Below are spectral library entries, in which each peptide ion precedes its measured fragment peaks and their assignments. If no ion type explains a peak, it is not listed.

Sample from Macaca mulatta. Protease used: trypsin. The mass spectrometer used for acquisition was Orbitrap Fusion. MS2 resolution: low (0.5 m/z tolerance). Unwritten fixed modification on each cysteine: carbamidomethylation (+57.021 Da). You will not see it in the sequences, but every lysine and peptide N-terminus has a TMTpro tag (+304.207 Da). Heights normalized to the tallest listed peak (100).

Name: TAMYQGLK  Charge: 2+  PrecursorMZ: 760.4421
406.25		18 (b1)
451.28		90 (y1)
477.27		20 (b2)
564.40		18 (y2)
580.41		29 (a3)
608.31		40 (b3)
621.44		52 (y3)
749.50		34 (y4)
751.51		100 (precursor-H2O++)
771.36		30 (b4)
899.40		45 (b5)
912.58		63 (y5)
956.43		26 (b6)
1043.55		27 (y6)
1069.52		60 (b7)
1070.63		19 (b7 iso1)
1114.67		54 (y7)
Estimated confidence: 0.99

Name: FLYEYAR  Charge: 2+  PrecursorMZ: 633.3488
229.10		3 (y2-NH3)
392.24		7 (y3-NH3)
409.23		38 (y3)
452.25		17 (b1)
453.34		1 (b1 iso1)
538.28		5 (y4)
565.29		17 (b2)
624.29		11 (precursor-H2O++)
700.42		2 (a3)
701.28		11 (y5)
728.38		20 (b3)
729.32		3 (b3 iso1)
814.39		25 (y6)
815.34		7 (y6 iso1)
829.43		4 (a4)
857.42		100 (b4)
858.41		13 (b4 iso1)
1020.47		21 (b5)
1021.57		5 (b5 iso1)
1063.54		3 (a6)
1091.51		28 (b6)
Estimated confidence: 0.99